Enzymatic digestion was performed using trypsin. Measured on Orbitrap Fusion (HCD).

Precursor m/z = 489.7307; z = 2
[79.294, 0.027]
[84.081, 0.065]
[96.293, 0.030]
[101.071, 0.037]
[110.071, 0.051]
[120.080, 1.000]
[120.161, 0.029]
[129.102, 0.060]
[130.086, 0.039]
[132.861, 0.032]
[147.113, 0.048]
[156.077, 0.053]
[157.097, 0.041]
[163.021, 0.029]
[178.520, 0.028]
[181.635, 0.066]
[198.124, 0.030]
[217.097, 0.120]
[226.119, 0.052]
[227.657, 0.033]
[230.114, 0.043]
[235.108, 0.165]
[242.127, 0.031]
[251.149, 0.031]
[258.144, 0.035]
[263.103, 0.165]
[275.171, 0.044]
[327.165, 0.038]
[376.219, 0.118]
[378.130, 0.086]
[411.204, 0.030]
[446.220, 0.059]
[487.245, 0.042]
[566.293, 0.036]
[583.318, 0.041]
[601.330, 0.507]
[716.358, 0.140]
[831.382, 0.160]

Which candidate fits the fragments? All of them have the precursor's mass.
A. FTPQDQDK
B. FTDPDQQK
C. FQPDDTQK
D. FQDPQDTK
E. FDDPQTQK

E, FDDPQTQK. Number of matched b and y ions: 2 for A, 3 for B, 4 for C, 2 for D and 8 for E.

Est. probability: 99%
Fragment assignments:
147.11 → y1
275.17 → y2
376.22 → y3
601.33 → y5
716.36 → y6
831.38 → y7
263.10 → b2
378.13 → b3
129.10 → y1-H2O
130.09 → y1-NH3
258.14 → y2-NH3
583.32 → y5-H2O
235.11 → a2
198.12 → int. PQ-CO
226.12 → int. PQ
230.11 → int. QT
327.17 → int. PQT
84.08 → imm(K-NH3)
101.07 → imm(Q)
120.08 → imm(F)